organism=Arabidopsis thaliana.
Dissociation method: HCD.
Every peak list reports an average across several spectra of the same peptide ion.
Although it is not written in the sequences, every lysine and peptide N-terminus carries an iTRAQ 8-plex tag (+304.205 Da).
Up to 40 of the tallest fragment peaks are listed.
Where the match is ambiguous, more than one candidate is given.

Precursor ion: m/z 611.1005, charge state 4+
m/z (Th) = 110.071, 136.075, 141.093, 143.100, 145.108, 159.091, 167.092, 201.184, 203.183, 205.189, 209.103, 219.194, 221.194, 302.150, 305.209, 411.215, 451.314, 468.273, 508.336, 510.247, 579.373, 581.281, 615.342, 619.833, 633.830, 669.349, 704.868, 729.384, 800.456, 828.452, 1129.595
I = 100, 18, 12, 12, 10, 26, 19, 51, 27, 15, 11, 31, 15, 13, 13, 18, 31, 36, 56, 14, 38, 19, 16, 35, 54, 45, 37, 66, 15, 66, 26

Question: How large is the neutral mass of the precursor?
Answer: The expression (m/z − 1.00728) × 4 evaluates to 2440.373 Da.

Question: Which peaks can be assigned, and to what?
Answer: y(1) at 451.314; y(2) at 508.336; y(3) at 579.373; b(1) at 468.273; b(2) at 615.342; b(3) at 729.384; b(4) at 828.452; b(7) at 1129.595; b(8)^2 at 633.830; b(9)^2 at 669.349; b(10)^2 at 704.868; a(4) at 800.456; int. HA at 209.103; int. PFG at 302.150; int. PFGHA at 510.247; int. PFGHAA at 581.281; Imm-H at 110.071; Imm-Y at 136.075; whole tag at 305.209

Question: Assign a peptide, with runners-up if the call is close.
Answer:
* YFNVPFGHAAIELVAGK (99%)

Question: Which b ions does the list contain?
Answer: b1, b2, b3, b4, b7, b8, b9 and b10.

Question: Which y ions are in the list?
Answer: y1, y2 and y3.

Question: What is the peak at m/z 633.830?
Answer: m/z 633.830 represents b(8)^2, namely the first 8 residues (YFNVPFGH), charge 2+.